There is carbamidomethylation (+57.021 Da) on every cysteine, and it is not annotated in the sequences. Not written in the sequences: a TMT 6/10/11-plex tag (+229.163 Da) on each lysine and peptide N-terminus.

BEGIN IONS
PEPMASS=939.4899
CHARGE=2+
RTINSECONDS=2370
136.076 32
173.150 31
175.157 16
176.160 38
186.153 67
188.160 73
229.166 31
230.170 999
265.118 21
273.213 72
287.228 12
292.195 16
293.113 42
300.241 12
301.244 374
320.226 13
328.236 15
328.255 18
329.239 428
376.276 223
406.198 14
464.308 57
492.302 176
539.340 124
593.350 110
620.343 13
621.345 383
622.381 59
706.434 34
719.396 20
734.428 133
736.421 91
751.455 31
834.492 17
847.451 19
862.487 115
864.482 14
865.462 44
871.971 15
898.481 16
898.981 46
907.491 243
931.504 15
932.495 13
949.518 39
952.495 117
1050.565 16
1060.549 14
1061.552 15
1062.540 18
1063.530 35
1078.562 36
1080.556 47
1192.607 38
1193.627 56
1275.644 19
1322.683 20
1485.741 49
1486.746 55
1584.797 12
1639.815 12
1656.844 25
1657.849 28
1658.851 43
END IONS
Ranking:
  VYELQSENM(+15.99)YK [0.99]
Modified residues: oxidation on M9 | Explained intensity: 83% | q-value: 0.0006 | Protein's organism: Mus musculus | Precursor neutral mass: 1876.965 Da
Explained peaks:
136.08 → Y immonium
230.17 → whole tag
265.12 → internal YE-CO
293.11 → internal YE
301.24 → a1
329.24 → b1
376.28 → y1
406.20 → internal YEL
464.31 → a2
492.30 → b2
539.34 → y2
593.35 → a3
621.35 → b3
706.43 → a4
734.43 → b4
736.42 → y4-CH4SO
834.49 → a5
862.49 → b5
865.46 → y5-CH4SO
907.49 → precursor-CH4SO++
931.50 → b6-H2O
932.50 → b6-NH3
949.52 → b6
952.50 → y6-CH4SO
1050.57 → a7
1060.55 → b7-H2O
1061.55 → b7-H2O iso1
1078.56 → b7
1080.56 → y7-CH4SO
1192.61 → b8
1275.64 → b9-CH4SO
1322.68 → y9-CH4SO
1485.74 → y10-CH4SO
1486.75 → y10-CH4SO iso1

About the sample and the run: Species sampled: Mus musculus. Conditions of this sample: strain: C57BL/6 background; material: tibialis anterior muscle; health: mixed: healthy and Duchenne muscular dystrophy models; time: 80 weeks of age; multiplexed genotypes: wild type, mdx, mdx52 (3 mice each); fraction: IEF fraction 53. Digestion enzyme: trypsin. Run on Q Exactive, fragmented with HCD.